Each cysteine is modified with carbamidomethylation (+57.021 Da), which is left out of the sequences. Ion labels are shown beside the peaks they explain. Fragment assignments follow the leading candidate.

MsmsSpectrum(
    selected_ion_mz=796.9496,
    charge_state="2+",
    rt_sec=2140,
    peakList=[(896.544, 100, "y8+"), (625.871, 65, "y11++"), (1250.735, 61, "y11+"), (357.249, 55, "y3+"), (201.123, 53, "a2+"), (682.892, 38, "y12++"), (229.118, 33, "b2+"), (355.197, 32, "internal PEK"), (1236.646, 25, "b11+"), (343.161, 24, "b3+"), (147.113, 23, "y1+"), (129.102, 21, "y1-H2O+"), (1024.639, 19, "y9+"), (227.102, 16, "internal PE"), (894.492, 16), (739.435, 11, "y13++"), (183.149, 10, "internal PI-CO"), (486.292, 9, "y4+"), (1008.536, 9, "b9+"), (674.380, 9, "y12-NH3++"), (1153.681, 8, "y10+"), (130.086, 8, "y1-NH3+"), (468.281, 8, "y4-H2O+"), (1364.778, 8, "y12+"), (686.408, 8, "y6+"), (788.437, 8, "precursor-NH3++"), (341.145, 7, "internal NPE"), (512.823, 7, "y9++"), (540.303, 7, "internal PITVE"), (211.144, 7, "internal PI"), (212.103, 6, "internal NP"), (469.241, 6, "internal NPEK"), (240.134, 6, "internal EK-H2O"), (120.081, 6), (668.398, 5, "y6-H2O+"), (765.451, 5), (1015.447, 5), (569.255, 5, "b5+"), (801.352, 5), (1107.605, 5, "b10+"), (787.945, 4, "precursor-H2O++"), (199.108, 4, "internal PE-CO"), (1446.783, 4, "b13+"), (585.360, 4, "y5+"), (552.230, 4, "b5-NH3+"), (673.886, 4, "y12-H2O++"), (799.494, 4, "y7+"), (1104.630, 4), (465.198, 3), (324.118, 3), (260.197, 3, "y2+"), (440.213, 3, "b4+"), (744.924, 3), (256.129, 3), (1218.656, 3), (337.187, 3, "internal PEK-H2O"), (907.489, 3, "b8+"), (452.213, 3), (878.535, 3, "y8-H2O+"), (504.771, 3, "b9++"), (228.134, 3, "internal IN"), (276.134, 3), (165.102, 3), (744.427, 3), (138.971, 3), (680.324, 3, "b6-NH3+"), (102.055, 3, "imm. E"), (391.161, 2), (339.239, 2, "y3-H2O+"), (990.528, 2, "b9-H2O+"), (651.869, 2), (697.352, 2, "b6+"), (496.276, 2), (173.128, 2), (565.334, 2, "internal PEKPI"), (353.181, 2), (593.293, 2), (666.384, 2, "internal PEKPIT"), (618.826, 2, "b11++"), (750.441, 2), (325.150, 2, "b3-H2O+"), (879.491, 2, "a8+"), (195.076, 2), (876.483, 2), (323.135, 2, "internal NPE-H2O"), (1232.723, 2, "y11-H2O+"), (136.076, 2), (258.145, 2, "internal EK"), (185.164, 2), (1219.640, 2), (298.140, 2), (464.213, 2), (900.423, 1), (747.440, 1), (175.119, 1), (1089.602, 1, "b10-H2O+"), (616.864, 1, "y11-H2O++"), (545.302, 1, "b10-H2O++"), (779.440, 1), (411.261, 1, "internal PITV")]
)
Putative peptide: DINPEKPITVEPIK
Confidence in the match: near certain
Matched intensity: 89%
Cleavages seen: 13 of 13
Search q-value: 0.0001
Measured neutral mass: 1591.885 Da
Order not fixed by the main ion series: none

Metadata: Digestion was done with trypsin. Fragmentation was carried out by HCD, with Orbitrap Exploris 480 as the instrument.